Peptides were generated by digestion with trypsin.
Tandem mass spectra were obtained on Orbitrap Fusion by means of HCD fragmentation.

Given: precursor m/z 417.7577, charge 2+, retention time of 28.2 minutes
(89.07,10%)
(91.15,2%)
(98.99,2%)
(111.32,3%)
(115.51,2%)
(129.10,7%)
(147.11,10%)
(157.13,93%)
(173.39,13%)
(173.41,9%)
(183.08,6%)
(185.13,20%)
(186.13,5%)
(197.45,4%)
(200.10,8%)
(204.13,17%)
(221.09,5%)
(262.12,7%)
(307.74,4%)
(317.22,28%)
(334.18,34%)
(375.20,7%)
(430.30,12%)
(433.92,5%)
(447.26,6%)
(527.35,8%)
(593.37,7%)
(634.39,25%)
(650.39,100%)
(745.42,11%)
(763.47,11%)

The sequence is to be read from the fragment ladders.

For the precursor at m/z 417.7577 in charge state 2+, the neutral mass is 833.501 Da.

y-ion ladder, read starting at the C-terminus, from H2O plus a proton (19.018):
y1 147.11: +128.09 = K
y2 204.13: +57.02 = G
y3 317.22: +113.09 = L/I
y4 430.30: +113.08 = L/I
y5 593.37: +163.07 = Y
y6 650.39: +57.02 = G
y7 763.47: +113.08 = L/I
MH+ minus the last y ion: 71.04 = A

For the matched peptide, ALGYIIGK, the calculated mass is 833.501 Da. Caveat: nothing in these steps tells L from I.

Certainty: 0.99
Peak identities: 147.11 y1+ +K | 204.13 y2+ +G | 317.22 y3+ +I | 430.30 y4+ +I | 593.37 y5+ +Y | 650.39 y6+ +G | 763.47 y7+ +L | 185.13 b2+ +AL | 129.10 y1-H2O+ | 157.13 a2+ | 221.09 int(GY) | 334.18 int(LGY) | 447.26 int(LGYI)